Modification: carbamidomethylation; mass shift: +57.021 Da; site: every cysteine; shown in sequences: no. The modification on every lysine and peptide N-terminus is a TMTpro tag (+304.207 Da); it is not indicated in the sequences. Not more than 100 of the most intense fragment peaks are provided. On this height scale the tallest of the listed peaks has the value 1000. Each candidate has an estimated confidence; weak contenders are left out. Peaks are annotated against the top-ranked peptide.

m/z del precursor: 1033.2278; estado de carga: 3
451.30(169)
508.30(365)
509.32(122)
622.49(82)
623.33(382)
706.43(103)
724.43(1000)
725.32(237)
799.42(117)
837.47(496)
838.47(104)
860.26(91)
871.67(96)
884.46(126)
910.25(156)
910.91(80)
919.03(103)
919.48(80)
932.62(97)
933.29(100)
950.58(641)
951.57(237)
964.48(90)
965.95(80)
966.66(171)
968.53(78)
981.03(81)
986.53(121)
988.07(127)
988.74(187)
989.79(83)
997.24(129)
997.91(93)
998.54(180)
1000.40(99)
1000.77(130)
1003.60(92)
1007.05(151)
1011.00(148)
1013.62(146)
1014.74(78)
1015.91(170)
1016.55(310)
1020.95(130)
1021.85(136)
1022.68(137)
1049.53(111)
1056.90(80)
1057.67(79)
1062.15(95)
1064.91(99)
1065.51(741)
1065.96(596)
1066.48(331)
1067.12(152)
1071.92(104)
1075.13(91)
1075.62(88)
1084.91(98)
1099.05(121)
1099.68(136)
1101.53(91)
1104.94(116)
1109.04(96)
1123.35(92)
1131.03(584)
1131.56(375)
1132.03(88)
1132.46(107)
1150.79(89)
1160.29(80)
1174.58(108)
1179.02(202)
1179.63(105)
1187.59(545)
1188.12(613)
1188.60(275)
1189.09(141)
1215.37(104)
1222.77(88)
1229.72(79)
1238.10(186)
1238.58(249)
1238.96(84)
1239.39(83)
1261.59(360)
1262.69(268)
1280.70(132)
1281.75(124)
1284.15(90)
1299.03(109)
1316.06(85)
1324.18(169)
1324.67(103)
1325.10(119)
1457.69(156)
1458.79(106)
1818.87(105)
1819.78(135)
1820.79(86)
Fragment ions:
| m/z | ion |
|---|---|
| 724.43 | y(4) |
| 1065.51 | b(18)-H2O(2+) |
| 950.58 | y(6) |
| 1188.12 | b(20)(2+) |
| 1131.03 | b(19)(2+) |
| 837.47 | y(5) |
| 623.33 | y(3) |
| 508.30 | y(2) |
| 1261.59 | b(10) |
| 1262.69 | b(10) M+1 |
| 951.57 | y(6) M+1 |
| 725.32 | y(4) M+1 |
| 1238.10 | b(21)(2+) |
| 1324.18 | b(23)(2+) |
| 451.30 | y(1) |
| 1457.69 | b(12) |
| 509.32 | y(2) M+1 |
| 799.42 | b(4) |
| 1049.53 | y(7) or y(17)(2+) |
| 1174.58 | b(9) |
| 1458.79 | b(12) M+1 |
| 919.03 | y(14)(2+) |
Candidate sequences:
- VTFFGGSSSSPVNTFQTVLITDGK [confident]
Modified residues: only the fixed ones
Monoisotopic mass: 3096.6629 Da
Explained intensity: 41%
Bonds covered: 10 of 23
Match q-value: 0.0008
Protein match: Sushi, nidogen and EGF-like domain-containing protein 1 (SNED1, A0A1D5RH83)
Organism: Macaca mulatta
Neutral mass: 3096.662 Da
Residues the ladder does not order: V1-F4, G5-S9, P11-V12, N13-V18

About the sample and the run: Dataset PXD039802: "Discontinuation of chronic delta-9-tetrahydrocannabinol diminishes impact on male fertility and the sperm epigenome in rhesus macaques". Sample from Macaca mulatta. Adult male rhesus macaques consumed daily THC edibles with stepwise dose increases, then stopped THC; each animal served as its own control. Seminal fluid was sampled before THC, at moderate and heavy THC doses, and after discontinuation, and compared by TMT quantitative proteomics. The proteins had been digested by trypsin. Instrument for these spectra: Orbitrap Fusion. Fragment tolerance: 0.5 m/z.